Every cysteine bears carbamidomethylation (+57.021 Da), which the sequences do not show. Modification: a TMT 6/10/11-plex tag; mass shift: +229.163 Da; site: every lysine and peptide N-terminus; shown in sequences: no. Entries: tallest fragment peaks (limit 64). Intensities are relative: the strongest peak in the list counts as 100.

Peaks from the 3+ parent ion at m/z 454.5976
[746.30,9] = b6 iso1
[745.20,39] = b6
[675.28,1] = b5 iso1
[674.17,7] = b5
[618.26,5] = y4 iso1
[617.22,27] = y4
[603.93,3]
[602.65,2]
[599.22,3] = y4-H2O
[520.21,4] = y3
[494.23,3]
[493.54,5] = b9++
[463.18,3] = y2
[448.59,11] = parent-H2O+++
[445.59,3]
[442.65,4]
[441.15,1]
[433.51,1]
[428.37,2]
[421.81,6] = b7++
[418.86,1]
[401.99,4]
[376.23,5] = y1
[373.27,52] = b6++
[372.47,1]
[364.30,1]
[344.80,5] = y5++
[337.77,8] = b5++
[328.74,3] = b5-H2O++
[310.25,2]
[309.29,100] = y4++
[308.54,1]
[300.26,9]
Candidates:
- TQGSAAPGSK | firm, 99%
Chemical formula: C52[13C]8H102N14[15N]2O19 | Calculated mass: 1360.7716 Da | Bonds covered: 5 of 9 | Species: Mus musculus | Order not shown by the fragments: T1-A5

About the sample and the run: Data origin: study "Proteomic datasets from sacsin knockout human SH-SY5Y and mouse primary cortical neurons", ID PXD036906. Species: Mus musculus. The peptides result from digestion with trypsin. Which fragmentation method? CID. Low-resolution MS/MS; allow 0.5 m/z on fragment masses.